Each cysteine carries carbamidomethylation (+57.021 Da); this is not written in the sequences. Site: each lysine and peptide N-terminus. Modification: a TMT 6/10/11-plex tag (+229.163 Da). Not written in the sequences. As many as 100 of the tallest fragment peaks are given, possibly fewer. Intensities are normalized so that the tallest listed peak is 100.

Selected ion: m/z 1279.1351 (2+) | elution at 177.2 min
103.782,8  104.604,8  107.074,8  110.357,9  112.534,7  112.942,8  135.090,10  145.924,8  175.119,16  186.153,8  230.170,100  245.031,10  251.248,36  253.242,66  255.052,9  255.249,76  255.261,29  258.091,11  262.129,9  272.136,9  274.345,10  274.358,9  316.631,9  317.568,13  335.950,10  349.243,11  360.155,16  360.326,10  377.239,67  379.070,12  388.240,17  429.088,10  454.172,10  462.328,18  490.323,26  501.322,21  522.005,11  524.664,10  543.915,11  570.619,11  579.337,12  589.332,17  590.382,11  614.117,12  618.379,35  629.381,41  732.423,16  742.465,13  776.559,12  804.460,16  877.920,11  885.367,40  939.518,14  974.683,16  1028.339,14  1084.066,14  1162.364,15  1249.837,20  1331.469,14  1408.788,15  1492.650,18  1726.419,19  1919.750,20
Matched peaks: y1 175.119, y6 885.367, b1 377.239, b2 490.323, b3 618.379, b4 732.423, y2-17 272.136, a1 349.243, a2 462.328, a3 590.382, int PFD 360.155, cleaved tag 230.170
Candidates: {"FLQNAIGGVPSPFDCYLCNR": 0.90}
Precursor mass error: +3.9 ppm
Share of listed intensity explained: 31%
Source protein: Cystathionine gamma-lyase (A0A3Q2CUV2)
Taxon: Cyprinodon variegatus
Residues whose order the peaks leave open: A5-D14, C15-N19

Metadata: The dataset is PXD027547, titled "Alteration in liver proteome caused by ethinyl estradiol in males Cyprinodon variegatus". The sample material stems from Cyprinodon variegatus. Experimental condition: run type: fraction series; material: liver; sex: male; TMT mix: 5 ethinyl estradiol 100 ng/L pools and 5 solvent control (DMSO) pools; time: 7 days exposure. Digested with trypsin. The measurements were made on LTQ Orbitrap Elite.